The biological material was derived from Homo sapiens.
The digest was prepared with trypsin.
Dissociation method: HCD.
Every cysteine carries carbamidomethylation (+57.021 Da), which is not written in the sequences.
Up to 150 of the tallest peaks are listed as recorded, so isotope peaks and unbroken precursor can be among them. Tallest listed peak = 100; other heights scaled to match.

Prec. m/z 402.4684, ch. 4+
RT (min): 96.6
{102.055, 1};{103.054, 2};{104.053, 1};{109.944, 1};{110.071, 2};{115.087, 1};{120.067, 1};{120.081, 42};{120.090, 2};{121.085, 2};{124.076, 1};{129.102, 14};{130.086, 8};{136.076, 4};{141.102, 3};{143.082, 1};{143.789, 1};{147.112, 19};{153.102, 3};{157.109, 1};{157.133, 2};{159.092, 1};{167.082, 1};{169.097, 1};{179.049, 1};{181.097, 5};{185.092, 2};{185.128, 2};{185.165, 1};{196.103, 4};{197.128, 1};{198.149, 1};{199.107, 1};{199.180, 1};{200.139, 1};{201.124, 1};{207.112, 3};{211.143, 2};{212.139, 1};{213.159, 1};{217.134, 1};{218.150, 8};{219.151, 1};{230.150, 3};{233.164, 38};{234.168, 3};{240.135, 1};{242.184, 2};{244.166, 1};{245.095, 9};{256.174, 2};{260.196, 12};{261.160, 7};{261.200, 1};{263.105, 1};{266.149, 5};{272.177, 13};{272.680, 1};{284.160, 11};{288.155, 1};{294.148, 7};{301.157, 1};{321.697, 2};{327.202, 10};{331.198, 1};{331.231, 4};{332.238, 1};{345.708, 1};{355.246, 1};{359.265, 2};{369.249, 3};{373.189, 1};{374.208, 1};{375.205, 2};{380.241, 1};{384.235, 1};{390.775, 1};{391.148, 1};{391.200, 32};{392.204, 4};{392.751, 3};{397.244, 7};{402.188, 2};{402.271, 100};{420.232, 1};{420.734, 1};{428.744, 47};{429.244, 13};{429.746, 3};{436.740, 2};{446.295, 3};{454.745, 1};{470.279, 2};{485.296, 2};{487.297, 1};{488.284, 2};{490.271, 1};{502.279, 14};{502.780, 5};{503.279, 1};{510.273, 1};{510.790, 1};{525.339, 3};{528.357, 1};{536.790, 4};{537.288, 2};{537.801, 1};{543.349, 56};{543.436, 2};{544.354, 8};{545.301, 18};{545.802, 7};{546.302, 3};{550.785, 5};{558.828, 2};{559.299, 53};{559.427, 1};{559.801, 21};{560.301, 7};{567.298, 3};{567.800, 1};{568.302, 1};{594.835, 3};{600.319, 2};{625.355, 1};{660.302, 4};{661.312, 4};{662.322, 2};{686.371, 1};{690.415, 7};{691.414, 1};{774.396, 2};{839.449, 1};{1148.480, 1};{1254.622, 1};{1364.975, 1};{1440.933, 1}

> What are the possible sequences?
1. RVVMRVDFNVPM[Oxidation]K | secure

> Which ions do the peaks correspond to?
M immonium (104.053), b2-NH3++ (120.081), y1-H2O+ (129.102), y1-NH3+ (130.086), y1+ (147.112), y3++ (196.103), internal-VP (197.128), y2-CH4SO+ (230.150), internal-PM[Oxidation] (245.095), b2+ (256.174), y2+ (294.148), b5++ (321.697), y3-CH4SO+ (327.202), b3+ (355.246), y3-H2O+ (373.189), y3+ (391.200), y3+ isotope (392.204), b7-NH3++ (420.232), b7-NH3++ isotope (420.734), b7++ (428.744), b7++ isotope (429.244), b7++ 2nd isotope (429.746), y4+ (490.271), b8++ (502.279), b8++ isotope (502.780), b8++ 2nd isotope (503.279), b9-NH3++ (550.785), b9++ (559.299), b9++ isotope (559.801), b9++ 2nd isotope (560.301), b10-NH3++ (600.319), b5-NH3+ (625.355), b7-NH3+ (839.449)

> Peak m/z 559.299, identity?
m/z 559.299 = b9++; the first 9 residues (RVVMRVDFN), charge 2+.